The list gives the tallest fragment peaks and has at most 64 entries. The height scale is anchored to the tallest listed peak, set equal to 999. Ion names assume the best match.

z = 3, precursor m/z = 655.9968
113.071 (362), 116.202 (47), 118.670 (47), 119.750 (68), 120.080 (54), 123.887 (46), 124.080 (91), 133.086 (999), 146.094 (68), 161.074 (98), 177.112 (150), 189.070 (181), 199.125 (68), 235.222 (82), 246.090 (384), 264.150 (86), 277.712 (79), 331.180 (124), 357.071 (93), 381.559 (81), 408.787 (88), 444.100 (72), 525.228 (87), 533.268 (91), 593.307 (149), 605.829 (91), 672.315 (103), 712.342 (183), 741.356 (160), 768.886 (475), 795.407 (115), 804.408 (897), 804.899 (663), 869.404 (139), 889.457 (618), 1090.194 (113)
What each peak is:
- 741.36: y6
- 869.40: y7
- 712.34: y11 2+
- 768.89: y12 2+
- 804.41: y13 2+
- 889.46: y15 2+
- 593.31: y15 3+
- 189.07: b2
- 246.09: b3
- 795.41: y13-H2O 2+
- 161.07: a2
- 120.08: imm F
Best candidate: GMGLALFRNHQSSYQTR [90%]
Mods: none
Monoisotopic mass: 1964.9639 Da
Cleavages seen: 7 of 16
Protein match: Serum paraoxonase/arylesterase 1 (PON1, P27169)
Protein positions: 11-27
Organism: Homo sapiens
Neutral mass: 1964.969 Da
Order taken from the database: G1-M2, F7-H10, S12-R17

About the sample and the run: This sample is of Homo sapiens origin. The method of fragmentation was HCD.